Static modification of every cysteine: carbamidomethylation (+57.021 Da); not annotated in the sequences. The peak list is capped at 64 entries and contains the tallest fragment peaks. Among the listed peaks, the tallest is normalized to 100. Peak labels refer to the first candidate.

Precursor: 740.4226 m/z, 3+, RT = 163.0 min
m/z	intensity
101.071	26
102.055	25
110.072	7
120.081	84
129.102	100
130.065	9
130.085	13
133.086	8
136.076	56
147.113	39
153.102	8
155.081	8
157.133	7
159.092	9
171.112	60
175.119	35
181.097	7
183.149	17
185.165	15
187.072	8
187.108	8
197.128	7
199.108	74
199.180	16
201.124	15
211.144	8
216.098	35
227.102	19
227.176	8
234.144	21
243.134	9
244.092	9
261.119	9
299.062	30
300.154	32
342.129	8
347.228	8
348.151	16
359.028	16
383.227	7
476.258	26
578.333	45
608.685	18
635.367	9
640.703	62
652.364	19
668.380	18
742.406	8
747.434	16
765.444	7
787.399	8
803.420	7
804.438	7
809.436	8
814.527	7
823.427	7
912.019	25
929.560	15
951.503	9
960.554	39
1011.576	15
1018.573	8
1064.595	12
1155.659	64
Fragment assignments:
y1 +K: 147.113
y2 +S: 234.144
y3 +L: 347.228
y7: 814.527
y8 +D: 929.560
y10 +PE: 1155.659
y10++: 578.333
y16++: 912.019
y17++ +P: 960.554
y17+++: 640.703
b2 +TP: 199.108
b3 +T: 300.154
b8: 823.427
b9 +K: 951.503
b9++: 476.258
b10 +I: 1064.595
y1-H2O: 129.102
y1-NH3: 130.085
b2-H2O: 181.097
a2: 171.112
internal PED: 342.129
internal PPEVTK: 652.364
immonium Q: 101.071
immonium E: 102.055
Proposed sequence: TPTPPEVTKIPEDILQLLSK - confident, 99%
Modifications: none | Calculated mass: 2218.2461 Da | Matched intensity: 55% | Cleavages seen: 11 of 19 | From protein: Spindle and kinetochore-associated protein 3 (SKA3, Q8IX90) | Residues: 358-377 | Protein's organism: Homo sapiens | Neutral mass: 2218.246 Da | Stretches of unproven order: T1-P2, P5-T8, P11-E12, I14-L17

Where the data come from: Biological source: Homo sapiens. Sample details: strain: primary erythroid progenitor (CFU-E) cells; material: whole cell lysate; clinical group: healthy donor; treatment: unstimulated, growth factor deprived; method: label-free LC-MS/MS, Q Exactive. Digest: trypsin. For these spectra the fragmentation method was HCD.